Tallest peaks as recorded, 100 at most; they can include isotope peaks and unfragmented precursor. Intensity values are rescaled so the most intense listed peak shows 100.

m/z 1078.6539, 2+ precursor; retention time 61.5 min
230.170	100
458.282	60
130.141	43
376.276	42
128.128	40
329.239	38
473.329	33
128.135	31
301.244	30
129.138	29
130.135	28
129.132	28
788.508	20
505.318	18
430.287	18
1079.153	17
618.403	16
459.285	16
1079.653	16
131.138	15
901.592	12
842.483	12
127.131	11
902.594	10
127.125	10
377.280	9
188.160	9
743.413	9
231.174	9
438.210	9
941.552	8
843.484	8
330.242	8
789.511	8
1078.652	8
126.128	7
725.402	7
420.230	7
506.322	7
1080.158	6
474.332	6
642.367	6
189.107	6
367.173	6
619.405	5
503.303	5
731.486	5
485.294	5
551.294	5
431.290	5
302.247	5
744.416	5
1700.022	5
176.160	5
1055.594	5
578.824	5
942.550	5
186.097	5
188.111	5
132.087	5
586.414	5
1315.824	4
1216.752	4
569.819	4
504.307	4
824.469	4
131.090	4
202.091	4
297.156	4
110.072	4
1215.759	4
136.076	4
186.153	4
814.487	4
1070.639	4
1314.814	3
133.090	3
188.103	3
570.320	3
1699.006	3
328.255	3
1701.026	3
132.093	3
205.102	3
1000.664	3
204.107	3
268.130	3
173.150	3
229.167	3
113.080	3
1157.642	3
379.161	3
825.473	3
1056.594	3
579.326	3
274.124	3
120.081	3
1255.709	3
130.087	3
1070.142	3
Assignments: y1 at 376.28, y2 at 505.32, y3 at 618.40, y4 at 731.49, y5 at 788.51, y6 at 901.59, y7 at 1000.66, y9 at 1215.76, y10 at 1314.81, b1 at 329.24, b2 at 458.28, b4 at 642.37, b5 at 743.41, b6 at 842.48, b7 at 941.55, b8 at 1055.59, b10 at 1255.71, b5-18 at 725.40, b6-18 at 824.47, a1 at 301.24, a2 at 430.29, a6 at 814.49, precursor-17^2 at 1070.14, precursor^2 at 1078.65, cleaved tag at 230.17, tag reporter at 126.13, tag reporter at 127.13, tag reporter at 127.13, tag reporter at 128.13, tag reporter at 128.14, tag reporter at 129.13, tag reporter at 129.14, tag reporter at 130.14, tag reporter at 130.14, tag reporter at 131.14, cleaved tag 13C at 231.17, a1 13C at 302.25, b1 13C at 330.24, y1 13C at 377.28, a2 13C at 431.29, b2 13C at 459.29, y2 13C at 506.32, y3 13C at 619.41, b5 13C at 744.42, y5 13C at 789.51, b6-18 13C at 825.47, b6 13C at 843.48, y6 13C at 902.59, b7 13C at 942.55, b8 13C at 1056.59, precursor-17^2 13C at 1070.64, precursor^2 13C at 1079.15, precursor^2 13C2 at 1079.65, precursor^2 13C3 at 1080.16, y9 13C at 1216.75, y10 13C at 1315.82
Match: (+229.16)-VEPSTVVNTVLGLLEK(+229.16) (0.99)
PTMs: a TMT 6/10/11-plex tag on the N-terminus and a TMT 6/10/11-plex tag on K16
Calculated monoisotopic mass: 2155.2870 Da
Precursor mass error: +2.9 ppm
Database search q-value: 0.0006

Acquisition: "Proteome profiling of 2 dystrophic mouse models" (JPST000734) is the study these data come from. The sample was sourced from Mus musculus. Conditions of this sample: strain: C57BL/6 background; material: tibialis anterior muscle; health: mixed: healthy and Duchenne muscular dystrophy models; time: 16 weeks of age; multiplexed genotypes: wild type, mdx, mdx52 (3 mice each); fraction: IEF fraction 53. The sample was digested using trypsin. Acquisition details: instrument Q Exactive, fragmentation HCD.